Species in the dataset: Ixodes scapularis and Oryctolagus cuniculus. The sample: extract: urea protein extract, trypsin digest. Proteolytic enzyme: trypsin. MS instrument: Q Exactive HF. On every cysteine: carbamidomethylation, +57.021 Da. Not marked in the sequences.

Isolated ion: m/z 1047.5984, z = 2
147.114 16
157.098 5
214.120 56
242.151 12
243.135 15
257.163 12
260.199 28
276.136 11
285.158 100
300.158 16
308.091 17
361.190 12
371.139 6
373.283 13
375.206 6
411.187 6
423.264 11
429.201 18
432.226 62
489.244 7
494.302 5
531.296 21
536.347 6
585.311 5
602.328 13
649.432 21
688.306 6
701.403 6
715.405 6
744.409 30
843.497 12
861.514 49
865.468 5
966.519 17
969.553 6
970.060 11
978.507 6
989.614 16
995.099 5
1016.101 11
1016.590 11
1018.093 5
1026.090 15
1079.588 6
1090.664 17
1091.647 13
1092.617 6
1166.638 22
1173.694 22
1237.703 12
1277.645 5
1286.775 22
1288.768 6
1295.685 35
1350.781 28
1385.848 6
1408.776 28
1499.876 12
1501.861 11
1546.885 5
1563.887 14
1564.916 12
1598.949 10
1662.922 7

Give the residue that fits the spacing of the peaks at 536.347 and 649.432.
Delta = 113.085; match: leucine or isoleucine (L/I) (residue mass 113.084).

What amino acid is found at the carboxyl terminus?
Lysine, K.

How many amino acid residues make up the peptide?
It has 18 residues.

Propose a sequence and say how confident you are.
[Carbamyl]-IGAFVNVLM[Oxidation]TKPDLYLLK, 90%

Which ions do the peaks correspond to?
b_3 285.158, b_4 432.226, b_2 214.120, y_7 861.514, b_7 744.409, y_2 260.199, y_11 1350.781, y_10-CH4SO 1173.694, y_11-CH4SO 1286.775, b_5 531.296, y_5 649.432, y_9 1090.664, y_1 147.114, y_8 989.614, y_13 1563.887, y_3 373.283, y_10 1237.703, y_7-H2O 843.497, internal FVN 361.190, a_3 257.163, y_17++ 13C 970.060, internal GAF 276.136, internal PDLYLL 715.405, internal GAFV 375.206, y_4 536.347, y_17++ 969.553, y_12-CH4SO 1385.848, b_1 157.098

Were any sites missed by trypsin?
No.

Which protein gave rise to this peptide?
Putative vitellogenin-2 (A0A4D5RGL4, Ixodes scapularis), residues 579 to 596 (other genes whose proteins hold it: 2).

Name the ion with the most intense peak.
m/z 285.158 is assigned as b_3, that is, the first 3 residues (IGA), charge 1+.

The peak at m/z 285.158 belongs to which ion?
The signal at m/z 285.158 is annotated b_3: the first 3 residues (IGA), charge 1+.